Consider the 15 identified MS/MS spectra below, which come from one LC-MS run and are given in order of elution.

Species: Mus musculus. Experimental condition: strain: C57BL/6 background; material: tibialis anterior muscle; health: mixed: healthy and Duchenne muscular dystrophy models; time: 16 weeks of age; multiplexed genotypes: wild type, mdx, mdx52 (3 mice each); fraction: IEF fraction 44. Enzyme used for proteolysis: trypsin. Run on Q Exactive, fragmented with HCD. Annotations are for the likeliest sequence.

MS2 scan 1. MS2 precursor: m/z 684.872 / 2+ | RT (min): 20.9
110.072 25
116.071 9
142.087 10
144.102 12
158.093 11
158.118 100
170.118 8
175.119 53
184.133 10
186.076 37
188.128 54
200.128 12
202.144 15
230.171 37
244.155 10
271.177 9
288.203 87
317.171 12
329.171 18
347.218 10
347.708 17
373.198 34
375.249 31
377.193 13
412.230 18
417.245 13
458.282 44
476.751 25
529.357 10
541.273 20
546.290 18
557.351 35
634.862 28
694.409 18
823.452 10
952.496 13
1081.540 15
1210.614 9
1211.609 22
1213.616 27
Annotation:
ion	m/z
y1	175.12
y2	288.20
y3	417.25
y4	546.29
b1	458.28
b2	557.35
b3	694.41
b4	823.45
b4²⁺	412.23
b5	952.50
b5²⁺	476.75
b6	1081.54
b6²⁺	541.27
y1-NH3	158.09
y2-NH3	271.18
a2	529.36
H immonium	110.07
cleaved tag	230.17
Proposed sequence: (tmt)-K(succ)VHEEEIR (confidence 90%)
Molecular formula: C56[13C]4H98N15[15N]O20; Intensity explained: 48%; Cleavages seen: 7 of 7; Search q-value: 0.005; Protein match: Desmin (Des, P31001)

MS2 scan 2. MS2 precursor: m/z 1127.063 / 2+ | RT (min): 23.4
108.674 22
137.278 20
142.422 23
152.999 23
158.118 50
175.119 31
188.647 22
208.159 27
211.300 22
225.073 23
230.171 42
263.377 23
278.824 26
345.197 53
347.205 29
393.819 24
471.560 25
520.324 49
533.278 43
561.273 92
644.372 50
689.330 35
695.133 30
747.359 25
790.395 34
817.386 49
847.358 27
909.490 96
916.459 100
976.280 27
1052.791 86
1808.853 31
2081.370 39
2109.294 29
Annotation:
ion	m/z
y1	175.12
y3	347.21
y6	644.37
y9	909.49
b1	345.20
b3	561.27
b4	689.33
b6	817.39
b7	916.46
a3	533.28
cleaved tag	230.17
Proposed sequence: (tmt)-DSEQGAVGPASDGAHPVTTAR with an M+1 precursor (confidence 90%)
Molecular formula: C90[13C]4H151N28[15N]O35; Intensity explained: 47%; Cleavages seen: 9 of 20; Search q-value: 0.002; Protein match: Tenascin XB (Tnxb, A0A5F8MPH8)

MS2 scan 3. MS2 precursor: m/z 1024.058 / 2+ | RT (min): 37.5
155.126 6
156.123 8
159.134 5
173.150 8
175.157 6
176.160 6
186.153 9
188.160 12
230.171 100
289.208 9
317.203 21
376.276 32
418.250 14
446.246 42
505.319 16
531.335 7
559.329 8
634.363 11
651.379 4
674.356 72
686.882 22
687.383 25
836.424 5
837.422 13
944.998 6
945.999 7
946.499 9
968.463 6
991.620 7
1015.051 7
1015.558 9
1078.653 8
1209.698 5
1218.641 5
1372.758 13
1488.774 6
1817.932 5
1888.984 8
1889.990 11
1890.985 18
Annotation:
ion	m/z
y1	376.28
y2	505.32
y3	634.36
y4	991.62
y5	1078.65
y6	1209.70
y7	1372.76
y7²⁺	686.88
b1	317.20
b2	446.25
b3	559.33
b4	674.36
b5	837.42
b6	968.46
a1	289.21
a2	418.25
a3	531.34
precursor-NH3²⁺	1015.05
cleaved tag	230.17
y7²⁺ isotope	687.38
precursor-NH3²⁺ isotope	1015.56
Proposed sequence: (tmt)-SELDYMSK(tmt)EEK(tmt) with an M+1 precursor (confidence 99%)
Molecular formula: C81[13C]12H151N16[15N]3O29S; Intensity explained: 76%; Cleavages seen: 10 of 10; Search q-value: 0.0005; Protein match: Titin (Ttn, A2ASS6)

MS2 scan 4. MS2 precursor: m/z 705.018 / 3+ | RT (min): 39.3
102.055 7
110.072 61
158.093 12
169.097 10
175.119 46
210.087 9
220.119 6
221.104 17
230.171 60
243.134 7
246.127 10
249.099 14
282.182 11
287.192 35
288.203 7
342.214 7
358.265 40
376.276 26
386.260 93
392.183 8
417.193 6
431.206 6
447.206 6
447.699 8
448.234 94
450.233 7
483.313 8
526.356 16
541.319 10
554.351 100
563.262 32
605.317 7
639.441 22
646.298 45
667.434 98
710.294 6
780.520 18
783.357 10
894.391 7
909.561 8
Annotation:
ion	m/z
y1	175.12
y2	288.20
y3	448.23
y4	563.26
y5	710.29
b1	287.19
b2	386.26
b3	483.31
b4	554.35
b5	667.43
b6	780.52
b7	909.56
y1-NH3	158.09
y3-NH3	431.21
y5-CH4SO	646.30
y6-CH4SO	783.36
a2	358.27
a4	526.36
a5	639.44
internal PA	169.10
internal IE	243.13
internal PAL	282.18
E immonium	102.06
H immonium	110.07
cleaved tag	230.17
Proposed sequence: (tmt)-GVPALIENDQHM(ox)N(deam)C(cam)IR (confidence 98%)
Molecular formula: C85[13C]4H146N25[15N]O29S2; Intensity explained: 85%; Cleavages seen: 12 of 15; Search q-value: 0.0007; Protein match: Glycogen debranching enzyme (Agl, F8VPN4)

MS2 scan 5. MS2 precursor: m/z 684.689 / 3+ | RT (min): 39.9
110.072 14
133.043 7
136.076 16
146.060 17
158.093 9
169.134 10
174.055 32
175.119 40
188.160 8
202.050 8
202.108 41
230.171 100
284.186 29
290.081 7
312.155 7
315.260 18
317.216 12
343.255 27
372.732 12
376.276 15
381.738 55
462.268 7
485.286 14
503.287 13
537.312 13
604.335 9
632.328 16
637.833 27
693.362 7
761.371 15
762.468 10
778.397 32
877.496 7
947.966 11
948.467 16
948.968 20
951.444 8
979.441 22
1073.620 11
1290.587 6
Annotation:
ion	m/z
y1	175.12
y3²⁺	317.22
y4	762.47
y4²⁺	381.74
y5	877.50
y7	1073.62
y7²⁺	537.31
b1	343.26
b2	503.29
b3	632.33
b4	761.37
b5	979.44
b8	1290.59
y1-NH3	158.09
y4-H2O²⁺	372.73
y8-NH3²⁺	637.83
a1	315.26
a3	604.34
a5	951.44
internal C(cam)E	290.08
internal PVD	312.16
C(cam) immonium	133.04
cleaved tag	230.17
Proposed sequence: (tmt)-LC(cam)EEW(diox)PVDETK(tmt)R (confidence 90%)
Molecular formula: C83[13C]8H144N20[15N]2O29S; Intensity explained: 60%; Cleavages seen: 9 of 11; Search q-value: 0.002; Protein match: Ubiquinol-cytochrome c reductase complex assembly factor 2 (Uqcc2, Q9CQY6)

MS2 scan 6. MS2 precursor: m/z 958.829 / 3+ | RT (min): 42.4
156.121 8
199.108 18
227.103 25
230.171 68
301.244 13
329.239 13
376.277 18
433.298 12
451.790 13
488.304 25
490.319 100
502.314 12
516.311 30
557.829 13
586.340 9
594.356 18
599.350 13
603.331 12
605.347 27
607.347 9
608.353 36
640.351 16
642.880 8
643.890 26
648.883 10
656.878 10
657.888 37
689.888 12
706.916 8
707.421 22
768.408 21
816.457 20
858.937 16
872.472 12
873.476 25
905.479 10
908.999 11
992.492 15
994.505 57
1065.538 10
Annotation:
ion	m/z
y1	376.28
y2	433.30
y3	490.32
y4	605.35
y5	768.41
y7	994.51
y8	1065.54
b1	329.24
b4²⁺	451.79
b5²⁺	516.31
b7²⁺	640.35
b8²⁺	689.89
b11²⁺	905.48
a1	301.24
internal PE-CO	199.11
internal PE	227.10
cleaved tag	230.17
Proposed sequence: (tmt)-VSK(tmt)EEM(ox)TVVW(diox)NAPEYDGGK(tmt) (confidence 85%)
Molecular formula: C118[13C]12H203N26[15N]3O41S; Intensity explained: 55%; Cleavages seen: 12 of 18; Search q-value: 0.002; Protein match: Titin (Ttn, A2ASS6)

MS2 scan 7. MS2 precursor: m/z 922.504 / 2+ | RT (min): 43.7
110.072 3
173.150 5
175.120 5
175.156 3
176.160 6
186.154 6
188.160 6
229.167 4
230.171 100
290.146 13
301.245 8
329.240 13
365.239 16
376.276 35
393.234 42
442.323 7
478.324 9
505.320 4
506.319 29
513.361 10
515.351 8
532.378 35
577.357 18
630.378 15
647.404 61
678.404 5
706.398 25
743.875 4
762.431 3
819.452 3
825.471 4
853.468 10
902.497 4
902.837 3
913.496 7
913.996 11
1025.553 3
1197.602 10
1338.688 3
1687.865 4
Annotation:
ion	m/z
y1	376.28
y2	532.38
y3	647.40
y4	762.43
y5	819.45
y10	1338.69
b1	393.23
b2	506.32
b3	577.36
b4	706.40
b5	853.47
b7	1025.55
b9	1197.60
y2-NH3	515.35
y3-NH3	630.38
y6-H2O	902.50
a1	365.24
a2	478.32
a4	678.40
a5	825.47
precursor-H2O²⁺	913.50
precursor-NH3²⁺	914.00
cleaved tag	230.17
Proposed sequence: (tmt)-YLAEFATGN(deam)DRK(tmt) (confidence 99%)
Molecular formula: C77[13C]8H132N18[15N]2O25; Intensity explained: 82%; Cleavages seen: 10 of 11; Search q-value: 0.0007; Protein match: 14-3-3 protein epsilon (Ywhae, P62259)

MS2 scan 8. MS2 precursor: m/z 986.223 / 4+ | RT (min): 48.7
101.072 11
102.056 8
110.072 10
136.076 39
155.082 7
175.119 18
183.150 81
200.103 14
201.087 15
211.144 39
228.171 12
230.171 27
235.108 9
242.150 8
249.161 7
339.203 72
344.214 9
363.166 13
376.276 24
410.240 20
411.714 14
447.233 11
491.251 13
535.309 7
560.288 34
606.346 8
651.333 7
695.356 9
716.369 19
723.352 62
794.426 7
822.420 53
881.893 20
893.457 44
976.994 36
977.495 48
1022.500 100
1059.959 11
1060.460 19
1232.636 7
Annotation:
ion	m/z
y1	175.12
y3	491.25
y14²⁺	881.89
y18²⁺	1059.96
b1	344.21
b3	560.29
b4	723.35
b5	822.42
b6	893.46
b7	1022.50
b9	1232.64
a4	695.36
a5	794.43
internal PI-CO	183.15
internal QA	200.10
internal AE	201.09
internal PI	211.14
internal AY	235.11
internal IQ	242.15
internal PIQ	339.20
internal QAY	363.17
internal PIQA	410.24
Q immonium	101.07
E immonium	102.06
H immonium	110.07
Y immonium	136.08
cleaved tag	230.17
y18²⁺ isotope	1060.46
Proposed sequence: (tmt)-NSEYVAEPIQAYIIPSGDAHQSEYIAPC(cam)DC(cam)RR with an M+3 precursor (confidence 85%)
Molecular formula: C167[13C]4H261N46[15N]O56S2; Intensity explained: 79%; Cleavages seen: 11 of 31; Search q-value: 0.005; Protein match: Xaa-Pro aminopeptidase 1 (Xpnpep1, Q6P1B1)

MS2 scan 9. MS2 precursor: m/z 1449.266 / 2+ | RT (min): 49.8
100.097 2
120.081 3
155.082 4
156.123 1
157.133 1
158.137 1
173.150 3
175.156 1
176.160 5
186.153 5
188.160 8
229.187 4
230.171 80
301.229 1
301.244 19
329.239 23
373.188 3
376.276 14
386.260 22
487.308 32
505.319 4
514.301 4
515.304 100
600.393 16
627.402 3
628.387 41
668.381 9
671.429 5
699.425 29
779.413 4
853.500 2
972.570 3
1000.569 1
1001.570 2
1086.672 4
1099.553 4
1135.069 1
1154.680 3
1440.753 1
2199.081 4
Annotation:
ion	m/z
y1	376.28
y2	505.32
y3	668.38
y5	1154.68
y14²⁺	1099.55
y15²⁺	1135.07
b1	329.24
b2	386.26
b3	515.30
b4	628.39
b5	699.43
b7	853.50
b8	1000.57
y4-H2O	779.41
a1	301.24
a3	487.31
a4	600.39
a5	671.43
a8	972.57
internal PG	155.08
internal APGF	373.19
F immonium	120.08
cleaved tag	230.17
b8 isotope	1001.57
Proposed sequence: (tmt)-VGEIAPGFAYSEYEK(tmt)EYEK(tmt) with an M+1 precursor (confidence 99%)
Molecular formula: C126[13C]12H205N24[15N]3O40; Intensity explained: 90%; Cleavages seen: 11 of 18; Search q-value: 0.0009; Protein match: Titin (Ttn, A2ASS6)

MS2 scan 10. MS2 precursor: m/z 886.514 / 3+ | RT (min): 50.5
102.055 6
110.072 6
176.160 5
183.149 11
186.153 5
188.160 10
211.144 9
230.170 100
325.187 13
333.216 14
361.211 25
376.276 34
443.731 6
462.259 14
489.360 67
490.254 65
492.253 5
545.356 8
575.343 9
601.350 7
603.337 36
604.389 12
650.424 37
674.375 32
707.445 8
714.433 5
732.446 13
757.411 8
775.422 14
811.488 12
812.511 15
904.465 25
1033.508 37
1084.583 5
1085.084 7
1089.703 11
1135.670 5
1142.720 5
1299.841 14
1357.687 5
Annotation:
ion	m/z
y1	376.28
y2	489.36
y3	604.39
y4	732.45
y5	1089.70
y5²⁺	545.36
y7	1299.84
y7²⁺	650.42
y8²⁺	707.45
y10²⁺	812.51
b1	361.21
b2	490.25
b3	603.34
b4	674.38
b5	775.42
b6	904.47
b7	1033.51
b10	1357.69
b15²⁺	1084.58
y4-H2O	714.43
b5-H2O	757.41
a1	333.22
a2	462.26
a3	575.34
internal PL-CO	183.15
internal PL	211.14
internal PLN	325.19
internal K(tmt)QD	601.35
internal PIK(tmt)QD	811.49
E immonium	102.06
cleaved tag	230.17
b15²⁺ isotope	1085.08
Proposed sequence: (tmt)-MEIATEEPLNPIK(tmt)QDIK(tmt) with an M+1 precursor (confidence 99%)
Molecular formula: C110[13C]12H205N24[15N]3O35S; Intensity explained: 94%; Cleavages seen: 14 of 16; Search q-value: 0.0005; Protein match: Inorganic pyrophosphatase 2, mitochondrial (Ppa2, Q91VM9)

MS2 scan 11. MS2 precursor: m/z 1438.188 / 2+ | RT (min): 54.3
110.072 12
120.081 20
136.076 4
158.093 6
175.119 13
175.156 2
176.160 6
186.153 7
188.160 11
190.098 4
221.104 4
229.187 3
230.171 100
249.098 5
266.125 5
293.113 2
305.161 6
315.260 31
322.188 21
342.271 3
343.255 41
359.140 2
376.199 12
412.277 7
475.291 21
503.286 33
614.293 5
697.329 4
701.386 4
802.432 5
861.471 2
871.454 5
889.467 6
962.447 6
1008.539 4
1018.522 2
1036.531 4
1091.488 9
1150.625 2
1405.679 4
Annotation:
ion	m/z
y1	175.12
y2	322.19
y4	614.29
b1	343.26
b2	503.29
b4	701.39
b5	802.43
b6	889.47
b7	1036.53
y1-NH3	158.09
y2-NH3	305.16
y5-CH4SO	697.33
y7-CH4SO	962.45
y8-CH4SO	1091.49
b6-H2O	871.45
b7-H2O	1018.52
a1	315.26
a2	475.29
a6	861.47
a7	1008.54
precursor-CH4SO²⁺	1405.68
internal HQ	266.13
internal YE	293.11
internal C(cam)PT	359.14
H immonium	110.07
F immonium	120.08
Y immonium	136.08
cleaved tag	230.17
Proposed sequence: (tmt)-LC(cam)PTTSFLVENLDEHQM(ox)YEFR with an M+1 precursor (confidence 85%); alternatively (tmt)-LC(cam)PTTSFLVENLDEH(ox)QMYEFR with an M+1 precursor (confidence 5%)
Too few site-determining ions to place the modification firmly.
Molecular formula: C124[13C]4H193N30[15N]O40S2; Intensity explained: 85%; Cleavages seen: 9 of 20; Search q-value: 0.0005; Protein match: Titin (Ttn, A2ASS6)

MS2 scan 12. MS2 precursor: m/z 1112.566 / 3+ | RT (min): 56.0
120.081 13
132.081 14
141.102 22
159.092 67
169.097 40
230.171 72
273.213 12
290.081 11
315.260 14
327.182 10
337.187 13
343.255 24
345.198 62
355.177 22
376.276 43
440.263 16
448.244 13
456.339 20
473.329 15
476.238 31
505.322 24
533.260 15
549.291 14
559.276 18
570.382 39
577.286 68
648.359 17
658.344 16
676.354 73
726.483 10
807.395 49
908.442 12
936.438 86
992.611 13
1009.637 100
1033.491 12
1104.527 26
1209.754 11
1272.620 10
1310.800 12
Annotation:
ion	m/z
y1	376.28
y2	473.33
y3	570.38
y4	726.48
y7	1009.64
y7²⁺	505.32
y9	1209.75
y10	1310.80
b1	345.20
b2	476.24
b3	577.29
b4	676.35
b5	807.40
b6	936.44
b7	1033.49
b8	1104.53
b10	1272.62
y7-NH3	992.61
b3-H2O	559.28
b4-H2O	658.34
a2	448.24
a3	549.29
a4	648.36
a6	908.44
internal PA-CO	141.10
internal PA	169.10
internal EC(cam)	290.08
internal PAPA	337.19
internal PAW	355.18
internal PSVR	440.26
F immonium	120.08
W immonium	159.09
cleaved tag	230.17
Proposed sequence: (tmt)-DMTVMEPAPAWFEC(cam)ETSIPSVRPPK(tmt) with an M+2 precursor (confidence 99%)
Molecular formula: C143[13C]8H235N33[15N]2O43S3; Intensity explained: 91%; Cleavages seen: 16 of 24; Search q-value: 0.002; Protein match: Obscurin (Obscn, A2AAJ9)

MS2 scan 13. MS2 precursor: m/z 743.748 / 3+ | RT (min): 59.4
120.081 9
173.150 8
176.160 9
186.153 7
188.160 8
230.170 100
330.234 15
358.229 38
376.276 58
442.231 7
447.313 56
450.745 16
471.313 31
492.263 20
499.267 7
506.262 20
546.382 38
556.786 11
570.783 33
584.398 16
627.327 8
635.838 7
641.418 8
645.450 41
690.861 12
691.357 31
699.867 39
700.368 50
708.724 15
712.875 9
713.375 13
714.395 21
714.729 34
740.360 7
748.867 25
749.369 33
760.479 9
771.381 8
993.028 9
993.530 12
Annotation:
ion	m/z
y1	376.28
y2	447.31
y3	546.38
y4	645.45
b1	358.23
b2	471.31
b3	584.40
a1	330.23
F immonium	120.08
cleaved tag	230.17
Proposed sequence: (tmt)-QLITFTQELQDVVAK(tmt) + a calcium ion in place of two protons (+37.947 Da) (site open) (confidence 90%)
Protein match: Titin (Ttn, A2ASS6)

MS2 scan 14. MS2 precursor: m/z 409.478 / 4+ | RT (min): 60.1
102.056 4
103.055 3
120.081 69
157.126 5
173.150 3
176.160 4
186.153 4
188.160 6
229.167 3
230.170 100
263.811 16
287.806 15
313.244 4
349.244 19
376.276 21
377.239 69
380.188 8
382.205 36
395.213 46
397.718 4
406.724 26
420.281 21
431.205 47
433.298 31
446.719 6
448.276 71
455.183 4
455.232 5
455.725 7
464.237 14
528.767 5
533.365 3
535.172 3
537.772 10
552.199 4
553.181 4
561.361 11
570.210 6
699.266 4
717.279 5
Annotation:
ion	m/z
y1	376.28
y2	433.30
y5²⁺	406.72
y6²⁺	464.24
y7²⁺	537.77
b1	377.24
b2	448.28
b3	561.36
y5-H2O²⁺	397.72
y6-H2O²⁺	455.23
y6-NH3²⁺	455.73
y7-H2O²⁺	528.77
a1	349.24
a2	420.28
a3	533.37
F immonium	120.08
cleaved tag	230.17
Proposed sequence: (tmt)-FALFDLVEGK(tmt) with a calcium ion in place of two protons (+37.947 Da); the site is not settled (confidence 90%)
Protein match: Myomesin-1 (Myom1, Q62234)

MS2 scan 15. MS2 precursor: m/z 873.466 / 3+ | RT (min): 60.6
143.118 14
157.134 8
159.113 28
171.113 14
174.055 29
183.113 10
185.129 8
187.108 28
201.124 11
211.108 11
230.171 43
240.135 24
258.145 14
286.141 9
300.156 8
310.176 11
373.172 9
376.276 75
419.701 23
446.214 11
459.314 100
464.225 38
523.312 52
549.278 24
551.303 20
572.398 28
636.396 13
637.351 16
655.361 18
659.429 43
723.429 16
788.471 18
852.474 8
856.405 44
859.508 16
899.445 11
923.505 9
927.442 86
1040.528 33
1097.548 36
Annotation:
ion	m/z
y1	376.28
y2	523.31
y3	636.40
y4	723.43
y5	852.47
y6	923.51
b3	551.30
b5	856.41
b6	927.44
b7	1040.53
b8	1097.55
y2-CH4SO	459.31
y3-CH4SO	572.40
y4-CH4SO	659.43
y5-CH4SO	788.47
y6-CH4SO	859.51
a6	899.45
internal GLS-H2O	240.14
internal GLS	258.15
internal VAD	286.14
internal ADL	300.16
internal SVAD	373.17
cleaved tag	230.17
Proposed sequence: (tmt)-GYTSW(diox)AIGLSVADLAESIM(ox)K(tmt) (confidence 90%)
Molecular formula: C111[13C]8H190N24[15N]2O37S; Intensity explained: 70%; Cleavages seen: 11 of 19; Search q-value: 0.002; Protein match: L-lactate dehydrogenase A chain (Ldha, P06151)